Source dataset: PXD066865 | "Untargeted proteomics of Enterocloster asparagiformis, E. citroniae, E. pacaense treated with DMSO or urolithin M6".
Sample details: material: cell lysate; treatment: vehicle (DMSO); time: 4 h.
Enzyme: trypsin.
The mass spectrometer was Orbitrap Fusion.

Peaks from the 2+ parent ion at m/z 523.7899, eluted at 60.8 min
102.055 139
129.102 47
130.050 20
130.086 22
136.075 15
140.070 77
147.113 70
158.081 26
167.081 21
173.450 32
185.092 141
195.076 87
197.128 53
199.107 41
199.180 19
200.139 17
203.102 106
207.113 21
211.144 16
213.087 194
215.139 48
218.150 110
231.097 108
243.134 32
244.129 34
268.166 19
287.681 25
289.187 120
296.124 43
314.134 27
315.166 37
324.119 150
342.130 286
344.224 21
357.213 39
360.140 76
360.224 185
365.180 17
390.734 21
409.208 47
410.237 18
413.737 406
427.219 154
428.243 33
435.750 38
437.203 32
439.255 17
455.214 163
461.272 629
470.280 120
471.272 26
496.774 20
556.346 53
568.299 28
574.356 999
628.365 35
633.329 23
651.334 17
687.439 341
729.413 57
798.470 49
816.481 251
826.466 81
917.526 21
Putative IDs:
#1 ETEILTAAAK	very high
Modified residues: none | Monoisotopic mass: 1045.5655 Da | Matched intensity: 69% | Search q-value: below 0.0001 | Measured neutral mass: 1045.565 Da | Residues whose order the peaks leave open: none
Annotation:
a1 102.055
y1-H2O 129.102
y1-NH3 130.086
y1 147.113
internal LT-H2O 197.128
y2-H2O 200.139
a2 203.102
b2-H2O 213.087
internal LT 215.139
y2 218.150
b2 231.097
internal EI 243.134
internal TAA 244.129
y6²⁺ 287.681
y3 289.187
internal TAAA 315.166
b3-H2O 342.130
y7²⁺ 344.224
internal LTAA 357.213
b3 360.140
y4 360.224
b4-H2O 455.214
y5 461.272
y6-H2O 556.346
b5-H2O 568.299
y6 574.356
y7 687.439
y8-H2O 798.470
y8 816.481
y9 917.526